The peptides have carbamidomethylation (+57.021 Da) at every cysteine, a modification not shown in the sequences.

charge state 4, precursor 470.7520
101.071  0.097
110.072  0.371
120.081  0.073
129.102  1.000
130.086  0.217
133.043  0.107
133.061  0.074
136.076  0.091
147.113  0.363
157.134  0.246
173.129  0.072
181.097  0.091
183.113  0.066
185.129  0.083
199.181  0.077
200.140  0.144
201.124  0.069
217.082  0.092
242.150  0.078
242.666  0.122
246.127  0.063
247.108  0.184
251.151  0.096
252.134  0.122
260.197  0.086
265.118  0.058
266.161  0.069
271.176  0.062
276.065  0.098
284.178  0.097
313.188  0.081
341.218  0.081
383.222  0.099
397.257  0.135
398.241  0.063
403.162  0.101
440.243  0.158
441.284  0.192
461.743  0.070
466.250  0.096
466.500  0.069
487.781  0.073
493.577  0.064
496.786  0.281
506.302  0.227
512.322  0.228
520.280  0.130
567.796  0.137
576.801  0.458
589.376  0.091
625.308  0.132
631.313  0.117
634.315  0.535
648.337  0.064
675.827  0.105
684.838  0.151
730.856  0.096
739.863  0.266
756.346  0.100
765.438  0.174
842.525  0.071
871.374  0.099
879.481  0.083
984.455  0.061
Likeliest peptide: AKALGATDCLNPRDLHK, near certain
Modified residues: only the fixed ones; Formula: C79H134N26O25S; Precursor error: +2.9 ppm; Matched intensity: 69%; Bond coverage: 11 of 16; Protein: All-trans-retinol dehydrogenase [NAD(+)] ADH4 (ADH4, P08319); Residues: 238-254; Order not fixed by the main ion series: A1-K2, L4-G5, P12-D14, L15-H16
Ions assigned: 147.113 y1; 397.257 y3; 765.438 y6; 383.222 y6^2; 879.481 y7; 440.243 y7^2; 496.786 y8^2; 576.801 y9^2; 634.315 y10^2; 684.838 y11^2; 200.140 b2; 271.176 b3; 441.284 b5; 512.322 b6; 129.102 y1-H2O; 130.086 y1-NH3; 266.161 y2-H2O; 487.781 y8-H2O^2; 567.796 y9-H2O^2; 625.308 y10-H2O^2; 739.863 y13-H2O^2; 183.113 b2-NH3; 466.250 prec-H2O^4; 466.500 prec-NH3^4; 157.134 int. AL-CO; 185.129 int. AL; 217.082 int. TD; 242.150 int. ALG; 251.151 int. LH; 276.065 int. DC; 313.188 int. ALGA; 110.072 imm. H; 133.043 imm. C(cam)

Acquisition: The sample analysed here came from Homo sapiens. Cleaved with trypsin. Precursors were fragmented using HCD.